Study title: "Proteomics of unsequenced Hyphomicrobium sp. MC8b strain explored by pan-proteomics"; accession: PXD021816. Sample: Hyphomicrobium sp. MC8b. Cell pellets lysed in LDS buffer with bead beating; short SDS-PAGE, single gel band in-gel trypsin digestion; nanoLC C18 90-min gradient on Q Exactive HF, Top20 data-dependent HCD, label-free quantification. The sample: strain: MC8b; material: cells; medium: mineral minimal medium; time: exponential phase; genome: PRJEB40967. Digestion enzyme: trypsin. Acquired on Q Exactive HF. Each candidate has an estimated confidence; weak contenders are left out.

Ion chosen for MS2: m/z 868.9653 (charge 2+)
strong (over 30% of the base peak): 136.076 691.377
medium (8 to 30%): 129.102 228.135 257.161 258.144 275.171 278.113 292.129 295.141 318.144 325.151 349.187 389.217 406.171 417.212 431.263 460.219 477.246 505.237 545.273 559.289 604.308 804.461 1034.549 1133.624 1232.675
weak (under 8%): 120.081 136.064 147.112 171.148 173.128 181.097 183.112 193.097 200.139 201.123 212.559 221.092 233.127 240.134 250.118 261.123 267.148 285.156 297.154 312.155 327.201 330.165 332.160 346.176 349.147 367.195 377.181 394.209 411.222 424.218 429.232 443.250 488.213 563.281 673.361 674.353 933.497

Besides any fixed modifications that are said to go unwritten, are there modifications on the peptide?
No modification to report.

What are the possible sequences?
1. GGYQVVVTEIPYGVQK	almost certain

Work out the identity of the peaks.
{"129.102": "y1-H2O", "136.076": "imm Y", "147.112": "y1", "173.128": "int. VT-CO", "183.112": "int. VT-H2O", "193.097": "int. GY-CO", "200.139": "int. QV-CO", "201.123": "int. VT", "221.092": "int. GY", "228.135": "int. QV", "233.127": "int. PY-CO", "250.118": "a3", "257.161": "y2-H2O", "258.144": "y2-NH3", "261.123": "int. PY", "275.171": "y2", "278.113": "b3", "285.156": "int. GVQ", "292.129": "int. YQ", "312.155": "int. VTE-H2O", "318.144": "int. PYG", "327.201": "int. QVV", "330.165": "int. VTE", "406.171": "b4", "417.212": "int. PYGV", "429.232": "int. VVTE", "431.263": "y4", "443.250": "int. VTEI", "477.246": "a5", "488.213": "b5-NH3", "505.237": "b5", "545.273": "int. PYGVQ", "604.308": "b6", "674.353": "y6-NH3", "691.377": "y6", "804.461": "y7", "933.497": "y8", "1034.549": "y9", "1133.624": "y10", "1232.675": "y11"}

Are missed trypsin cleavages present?
Count: 0.

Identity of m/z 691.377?
The peak at m/z 691.377 is the ion y6, which here means the last 6 residues (PYGVQK), charge 1+.

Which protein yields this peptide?
DNA topoisomerase 4 subunit A (parC, A0A1I7NCE9, Hyphomicrobium facile), residues 260 to 275.

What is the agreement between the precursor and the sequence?
Calc. m/z 868.9645, error +0.9 ppm.